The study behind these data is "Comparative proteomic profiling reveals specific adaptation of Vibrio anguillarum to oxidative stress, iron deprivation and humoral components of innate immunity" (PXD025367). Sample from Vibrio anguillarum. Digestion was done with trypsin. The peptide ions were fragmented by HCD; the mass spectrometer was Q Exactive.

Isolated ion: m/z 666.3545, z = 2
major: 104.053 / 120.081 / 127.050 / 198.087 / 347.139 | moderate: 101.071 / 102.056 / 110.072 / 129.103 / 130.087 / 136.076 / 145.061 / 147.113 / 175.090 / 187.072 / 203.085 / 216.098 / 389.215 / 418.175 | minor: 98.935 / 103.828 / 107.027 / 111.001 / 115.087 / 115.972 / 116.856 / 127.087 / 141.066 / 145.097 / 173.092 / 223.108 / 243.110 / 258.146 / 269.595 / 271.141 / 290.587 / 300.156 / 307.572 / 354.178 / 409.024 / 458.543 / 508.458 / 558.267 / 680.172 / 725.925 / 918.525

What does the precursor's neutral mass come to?
The value is 1330.694 Da, the product of (m/z − 1.00728) and 2.

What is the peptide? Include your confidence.
[Carbamyl]-TAMAIDAIINQK
Conf.: good, 90%

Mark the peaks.
147.113 y1; 389.215 y3; 145.061 b1; 216.098 b2; 347.139 b3; 418.175 b4; 129.103 y1-18; 130.087 y1-17; 258.146 y2-17; 198.087 b2-18; 175.090 internal AM-28; 187.072 internal DA; 203.085 internal AM; 243.110 internal NQ; 300.156 internal AID; 101.071 immonium Q; 104.053 immonium M

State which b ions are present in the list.
b1, b2, b3 and b4.

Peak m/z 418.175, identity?
The annotation at m/z 418.175 is b4, which stands for the first 4 residues (TAMA), charge 1+.

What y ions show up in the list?
y1 and y3.

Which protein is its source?
ATP synthase subunit alpha (atpA, A0A191W7I8), residues 176 to 187.